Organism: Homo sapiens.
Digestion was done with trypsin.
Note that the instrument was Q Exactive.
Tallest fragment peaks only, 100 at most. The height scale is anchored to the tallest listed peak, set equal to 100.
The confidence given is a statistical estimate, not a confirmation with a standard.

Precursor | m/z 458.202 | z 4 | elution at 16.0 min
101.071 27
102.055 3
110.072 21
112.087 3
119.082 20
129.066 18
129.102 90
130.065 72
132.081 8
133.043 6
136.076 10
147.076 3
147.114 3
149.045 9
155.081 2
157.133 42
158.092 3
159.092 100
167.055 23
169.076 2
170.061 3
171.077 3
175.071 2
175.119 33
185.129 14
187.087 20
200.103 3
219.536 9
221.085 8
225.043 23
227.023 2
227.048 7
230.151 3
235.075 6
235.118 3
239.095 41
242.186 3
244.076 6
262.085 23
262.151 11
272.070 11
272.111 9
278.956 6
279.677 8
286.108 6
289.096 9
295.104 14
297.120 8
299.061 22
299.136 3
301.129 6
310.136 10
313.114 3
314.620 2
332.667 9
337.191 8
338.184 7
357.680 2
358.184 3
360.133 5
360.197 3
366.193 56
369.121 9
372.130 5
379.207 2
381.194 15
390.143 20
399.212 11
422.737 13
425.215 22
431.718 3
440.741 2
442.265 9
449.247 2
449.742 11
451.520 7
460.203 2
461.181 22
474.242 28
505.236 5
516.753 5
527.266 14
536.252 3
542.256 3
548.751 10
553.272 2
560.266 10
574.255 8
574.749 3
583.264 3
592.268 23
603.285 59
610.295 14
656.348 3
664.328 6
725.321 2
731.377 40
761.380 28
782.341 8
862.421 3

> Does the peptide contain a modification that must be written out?
Yes. On the peptide: carbamidomethylation on C2 and oxidation on M8.

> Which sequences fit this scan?
TC(+57.02)QAWSSM(+15.99)TPHQHSR
Posterior probability: 99%

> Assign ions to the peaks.
101.071	Q immonium
110.072	H immonium
112.087	R-NH3 immonium
133.043	C(cam) immonium
158.092	y1-NH3+
159.092	W immonium
175.119	y1+
244.076	b2-H2O+
262.085	b2+
262.151	y2+
332.667	y5++
360.133	internal C(+57.02)QA
372.130	b3-H2O+
381.194	y6++
390.143	b3+
399.212	y3+
431.718	y7++
461.181	b4+
505.236	y8++
516.753	y9-CH4SO++
527.266	y4+
548.751	y9++
560.266	y10-CH4SO++
583.264	y10-H2O++
592.268	y10++
664.328	y5+
761.380	y6+
862.421	y7+

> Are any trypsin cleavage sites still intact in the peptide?
No, none.